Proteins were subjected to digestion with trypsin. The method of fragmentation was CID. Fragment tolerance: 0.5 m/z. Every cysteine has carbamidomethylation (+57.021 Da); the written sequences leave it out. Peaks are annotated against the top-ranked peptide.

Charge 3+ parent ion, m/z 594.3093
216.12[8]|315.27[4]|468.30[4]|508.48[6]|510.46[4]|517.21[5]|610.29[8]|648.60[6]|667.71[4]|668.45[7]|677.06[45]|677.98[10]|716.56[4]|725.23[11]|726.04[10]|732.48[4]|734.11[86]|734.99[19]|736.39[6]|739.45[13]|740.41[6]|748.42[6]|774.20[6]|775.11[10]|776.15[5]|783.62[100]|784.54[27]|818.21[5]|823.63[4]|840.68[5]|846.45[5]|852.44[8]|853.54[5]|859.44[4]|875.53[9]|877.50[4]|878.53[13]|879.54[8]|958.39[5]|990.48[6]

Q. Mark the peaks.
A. 610.29 is y6 | 739.45 is y7 +E | 852.44 is y8 +L | 677.06 is y13++ | 734.11 is y14++ +N | 783.62 is y15++ +V | 840.68 is y16++ +N | 216.12 is b2 +TN | 315.27 is b3 +V | 725.23 is y14-H2O++ or y14-NH3++ | 740.41 is y7 iso1 | 853.54 is y8 iso1

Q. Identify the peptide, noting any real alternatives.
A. TNVNGTENVLEAAIHAK - very strong, 99%

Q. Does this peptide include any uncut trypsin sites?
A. It has none.